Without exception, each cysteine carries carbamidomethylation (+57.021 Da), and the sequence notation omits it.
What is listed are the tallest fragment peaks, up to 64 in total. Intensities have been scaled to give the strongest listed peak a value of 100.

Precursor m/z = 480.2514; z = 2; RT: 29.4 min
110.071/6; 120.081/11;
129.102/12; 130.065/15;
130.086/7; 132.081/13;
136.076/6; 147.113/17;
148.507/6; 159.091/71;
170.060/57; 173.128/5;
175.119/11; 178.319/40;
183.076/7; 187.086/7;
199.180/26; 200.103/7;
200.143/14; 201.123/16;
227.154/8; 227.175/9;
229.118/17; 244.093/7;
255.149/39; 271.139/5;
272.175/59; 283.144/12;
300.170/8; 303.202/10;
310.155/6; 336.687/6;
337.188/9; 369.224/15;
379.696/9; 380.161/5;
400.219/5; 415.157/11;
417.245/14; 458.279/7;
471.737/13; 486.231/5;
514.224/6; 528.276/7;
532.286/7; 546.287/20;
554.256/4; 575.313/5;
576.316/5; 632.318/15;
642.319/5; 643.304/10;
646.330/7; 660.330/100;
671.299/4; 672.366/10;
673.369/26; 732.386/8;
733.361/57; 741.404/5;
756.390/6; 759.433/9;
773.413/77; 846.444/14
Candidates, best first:
1. WLNENGVK - 0.99
Elemental formula: C43H66N12O13
Monoisotopic mass: 958.4872 Da
Precursor neutral mass: 958.488 Da
Stretches of unproven order: G6-V7
Interpreted peaks: {"129.10": "y(1)-H2O", "130.09": "y(1)-NH3", "147.11": "y(1)", "159.09": "W immonium", "244.09": "internal NE", "271.14": "internal NGV", "272.18": "a(2)", "300.17": "b(2)", "303.20": "y(3)", "400.22": "y(4)-NH3", "415.16": "internal NENG", "417.25": "y(4)", "471.74": "p-NH3++", "528.28": "y(5)-H2O", "546.29": "y(5)", "642.32": "y(6)-H2O", "643.30": "y(6)-NH3", "660.33": "y(6)", "756.39": "y(7)-NH3", "773.41": "y(7)"}

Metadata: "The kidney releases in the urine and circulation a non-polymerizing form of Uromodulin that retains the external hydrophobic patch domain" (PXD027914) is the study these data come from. Immunoprecipitation with anti-THP+EHP antibody; urea denaturation, TCEP reduction, chloroacetamide alkylation, PNGase F deglycosylation, trypsin/LysC or chymotrypsin digestion, C18 cleanup; Orbitrap Fusion Lumos (CID or EThcD) or Exploris 480 with FAIMS. The protease here was trypsin. The data were collected using HCD fragmentation.